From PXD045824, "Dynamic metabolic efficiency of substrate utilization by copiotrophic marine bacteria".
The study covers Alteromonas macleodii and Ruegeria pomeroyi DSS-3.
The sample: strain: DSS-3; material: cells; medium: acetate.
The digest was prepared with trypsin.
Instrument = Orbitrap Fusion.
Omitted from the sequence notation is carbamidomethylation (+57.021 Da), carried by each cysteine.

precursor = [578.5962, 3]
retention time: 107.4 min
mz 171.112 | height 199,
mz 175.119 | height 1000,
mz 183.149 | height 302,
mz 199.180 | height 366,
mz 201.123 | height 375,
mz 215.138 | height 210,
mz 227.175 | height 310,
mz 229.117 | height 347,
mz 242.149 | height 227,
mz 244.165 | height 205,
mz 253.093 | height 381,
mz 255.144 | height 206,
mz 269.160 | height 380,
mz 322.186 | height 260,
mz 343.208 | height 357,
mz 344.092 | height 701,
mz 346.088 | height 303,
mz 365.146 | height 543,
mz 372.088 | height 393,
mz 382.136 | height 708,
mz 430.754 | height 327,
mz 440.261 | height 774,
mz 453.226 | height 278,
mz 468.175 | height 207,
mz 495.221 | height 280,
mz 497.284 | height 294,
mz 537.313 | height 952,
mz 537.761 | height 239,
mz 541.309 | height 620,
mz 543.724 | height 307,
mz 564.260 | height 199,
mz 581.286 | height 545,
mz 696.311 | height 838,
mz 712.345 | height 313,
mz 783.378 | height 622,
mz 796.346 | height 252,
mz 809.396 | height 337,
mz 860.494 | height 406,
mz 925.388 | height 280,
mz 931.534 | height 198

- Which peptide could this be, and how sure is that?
  DHEITAEELDQMFR - 0.99

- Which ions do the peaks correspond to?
  y1 175.119; y5 696.311; b3 382.136; y4 581.286; b2 253.093; y6 809.396; b4 495.221; b8 925.388; y3 453.226; y2 322.186; b7 796.346; y4-NH3 564.260

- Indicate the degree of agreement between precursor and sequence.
  Calculation gives m/z 578.5982, hence an error of -3.4 ppm.